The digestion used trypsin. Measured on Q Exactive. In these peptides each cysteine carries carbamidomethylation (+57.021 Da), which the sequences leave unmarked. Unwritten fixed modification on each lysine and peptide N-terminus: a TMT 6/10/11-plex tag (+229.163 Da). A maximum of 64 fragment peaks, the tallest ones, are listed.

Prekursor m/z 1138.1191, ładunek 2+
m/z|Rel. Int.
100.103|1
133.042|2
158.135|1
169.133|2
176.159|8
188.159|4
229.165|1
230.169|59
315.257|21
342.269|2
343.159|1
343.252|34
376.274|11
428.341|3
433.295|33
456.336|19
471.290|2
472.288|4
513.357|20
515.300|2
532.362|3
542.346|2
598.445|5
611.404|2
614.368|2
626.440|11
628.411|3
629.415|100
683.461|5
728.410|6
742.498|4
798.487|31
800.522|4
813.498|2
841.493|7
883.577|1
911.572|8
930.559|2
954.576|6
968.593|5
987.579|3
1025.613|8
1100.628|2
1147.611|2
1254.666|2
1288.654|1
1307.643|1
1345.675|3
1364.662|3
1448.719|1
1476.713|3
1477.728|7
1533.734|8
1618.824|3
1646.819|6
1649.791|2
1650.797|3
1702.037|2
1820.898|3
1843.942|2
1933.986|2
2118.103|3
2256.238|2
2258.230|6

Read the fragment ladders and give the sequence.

The precursor appears at m/z 1138.1191 with charge 2+; its neutral mass is 2274.224 Da.

From a start of water plus a proton (19.018), the y ions read from the C-terminal end:
y1 376.274: +357.256 = K(+229.16)
y2 433.295: +57.021 = G
y3 532.362: +99.067 = V
y4 629.415: +97.053 = P
y5 742.498: +113.083 = L/I
y7 930.559: +188.061 = a gap consistent with G + M, or S + T
y8 987.579: +57.020 = G
y9 1147.611: +160.032 = C(+57.02)
y10 1307.643: +160.032 = C(+57.02)
y11 1364.662: +57.019 = G
y? 1649.791: +285.129 = a gap consistent with E + R, or V + W
Step from the final y ion to the whole peptide (MH+): 625.44 = a stretch of undetermined residues

b ions, from the N-terminus, starting at a proton (1.007):
b1 343.252: +342.245 = L/I with the terminal +229.16
b2 456.336: +113.084 = L/I
b3 513.357: +57.021 = G
b4 626.440: +113.083 = L/I
b5 683.461: +57.021 = G
b6 798.487: +115.026 = D
b7 911.572: +113.085 = L/I
b8 968.593: +57.021 = G
b10 1288.654: +320.061 = maybe C(+57.02) + C(+57.02)
b11 1345.675: +57.021 = G
b12 1476.713: +131.038 = M
b13 1533.734: +57.021 = G
b14 1646.819: +113.085 = L/I

Match = ILGLGDLGCCGMGIPVGK, mass (calc.) = 2274.230 Da. Caveat: nothing in these steps tells L from I.

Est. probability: 0.99
Annotation: 629.415 y4 | 230.169 cleaved tag | 343.252 b1 | 433.295 y2 | 798.487 b6 | 315.257 a1 | 513.357 b3 | 456.336 b2 | 626.440 b4 | 376.274 y1 | 1533.734 b13 | 911.572 b7 | 1646.819 b14 | 598.445 a4 | 968.593 b8 | 683.461 b5 | 742.498 y5 | 1345.675 b11 | 987.579 y8 | 532.362 y3 | 1476.713 b12 | 1618.824 a14 | 1364.662 y11 | 428.341 a2 | 133.042 imm. C(cam) | 1147.611 y9 | 611.404 y4-H2O | 930.559 y7 | 1649.791 y14 | 1288.654 b10 | 1448.719 a12 | 343.159 internal-GLGD | 883.577 a7 | 1307.643 y10